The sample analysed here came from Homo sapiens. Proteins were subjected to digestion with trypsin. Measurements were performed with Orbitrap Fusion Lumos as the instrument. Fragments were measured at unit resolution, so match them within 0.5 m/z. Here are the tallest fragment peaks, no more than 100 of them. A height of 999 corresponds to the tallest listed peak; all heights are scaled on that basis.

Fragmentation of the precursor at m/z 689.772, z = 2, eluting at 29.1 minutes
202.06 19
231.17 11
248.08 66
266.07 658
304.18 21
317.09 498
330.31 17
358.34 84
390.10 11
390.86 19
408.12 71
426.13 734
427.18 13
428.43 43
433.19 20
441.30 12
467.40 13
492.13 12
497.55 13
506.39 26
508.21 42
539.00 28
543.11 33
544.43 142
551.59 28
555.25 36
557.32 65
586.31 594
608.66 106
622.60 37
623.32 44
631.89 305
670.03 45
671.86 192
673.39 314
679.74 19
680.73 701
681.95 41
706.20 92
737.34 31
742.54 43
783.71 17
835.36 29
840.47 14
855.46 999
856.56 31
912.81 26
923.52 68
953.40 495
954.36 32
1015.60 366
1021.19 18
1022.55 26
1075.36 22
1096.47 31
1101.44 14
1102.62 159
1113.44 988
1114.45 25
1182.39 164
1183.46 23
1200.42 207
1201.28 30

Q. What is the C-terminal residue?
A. C (cysteine).

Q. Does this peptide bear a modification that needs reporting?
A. Yes, record a TMT 6/10/11-plex tag on the N-terminus, phosphorylation on S4, carbamidomethylation on C6 and carbamidomethylation on C8.

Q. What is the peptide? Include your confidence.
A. {"[TMT6plex]-QWES[Phospho]LC[Carbamidomethyl]SC[Carbamidomethyl]": "almost certain"}

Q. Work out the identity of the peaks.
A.
y2-H2O 248.08
y2 266.07
b1 358.34
y3-H2O 408.12
y3 426.13
y3 iso1 427.18
b2 544.43
b3 673.39
precursor-H2O++ 680.73
y5 706.20
y6-H3PO4 737.34
b4-H3PO4 742.54
y6 835.36
b5-H3PO4 855.46
b5-H3PO4 iso1 856.56
b5 953.40
b5 iso1 954.36
b6-H3PO4 1015.60
b6-NH3 1096.47
b7-H3PO4 1102.62
b6 1113.44
b6 iso1 1114.45
b7-H2O 1182.39
b7 1200.42
b7 iso1 1201.28

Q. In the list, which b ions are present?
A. b1, b2, b3, b5, b6 and b7.

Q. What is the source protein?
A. Zinc finger C3HC-type protein 1 (ZC3HC1, Q86WB0), residues 495 to 502.